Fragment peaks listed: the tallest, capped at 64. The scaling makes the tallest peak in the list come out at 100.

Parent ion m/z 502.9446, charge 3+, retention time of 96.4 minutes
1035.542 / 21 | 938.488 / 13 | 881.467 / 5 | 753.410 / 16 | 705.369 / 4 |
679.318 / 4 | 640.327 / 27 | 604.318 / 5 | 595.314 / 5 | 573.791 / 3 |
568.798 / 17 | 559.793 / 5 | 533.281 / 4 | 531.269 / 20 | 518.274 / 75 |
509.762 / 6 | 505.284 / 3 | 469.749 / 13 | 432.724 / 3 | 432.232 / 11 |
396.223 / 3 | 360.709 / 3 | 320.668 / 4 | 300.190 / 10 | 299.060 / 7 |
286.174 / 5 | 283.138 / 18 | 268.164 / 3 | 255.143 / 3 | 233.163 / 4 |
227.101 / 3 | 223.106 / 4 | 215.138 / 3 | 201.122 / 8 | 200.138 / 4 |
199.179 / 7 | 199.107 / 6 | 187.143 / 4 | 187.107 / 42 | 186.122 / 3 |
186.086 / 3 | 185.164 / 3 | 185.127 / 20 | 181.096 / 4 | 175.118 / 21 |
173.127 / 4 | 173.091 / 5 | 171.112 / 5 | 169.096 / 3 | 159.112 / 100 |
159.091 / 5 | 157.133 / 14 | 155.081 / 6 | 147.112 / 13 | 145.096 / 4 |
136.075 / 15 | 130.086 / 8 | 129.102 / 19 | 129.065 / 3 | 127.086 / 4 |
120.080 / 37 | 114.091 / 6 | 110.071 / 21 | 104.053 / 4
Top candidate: SVLATPGQLHAAWR
Confidence: almost certain
Monoisotopic mass: 1505.8103 Da; Precursor mass error: +1.1 ppm; Bonds covered: 10 of 13; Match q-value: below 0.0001
Fragment assignments: 110.071 = Imm-H | 127.086 = internal PG-CO | 145.096 = internal AT-CO | 155.081 = internal PG | 157.133 = internal LA-CO | 159.091 = Imm-W | 159.112 = a(2)+ | 169.096 = b(2)-H2O+ | 171.112 = internal TP-CO | 173.091 = internal AT | 175.118 = y(1)+ | 181.096 = internal TP-H2O | 185.127 = internal LA | 186.086 = internal GQ | 187.107 = b(2)+ | 199.107 = internal TP | 268.164 = internal LAT-H2O | 283.138 = internal PGQ | 286.174 = internal LAT | 300.190 = b(3)+ | 320.668 = y(5)++ | 396.223 = internal PGQL | 432.232 = y(3)+ | 432.724 = y(7)-NH3++ | 469.749 = y(8)++ | 509.762 = y(9)-NH3++ | 518.274 = y(9)++ | 533.281 = internal PGQLH | 559.793 = y(10)-H2O++ | 568.798 = y(10)++ | 595.314 = y(11)-H2O++ | 604.318 = y(11)++ | 640.327 = y(5)+ | 753.410 = y(6)+ | 881.467 = y(7)+ | 938.488 = y(8)+ | 1035.542 = y(9)+

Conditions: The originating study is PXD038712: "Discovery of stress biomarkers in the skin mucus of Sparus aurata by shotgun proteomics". Taxonomy: Sparus aurata. Proteolysis was carried out with trypsin. Data acquired on Q Exactive.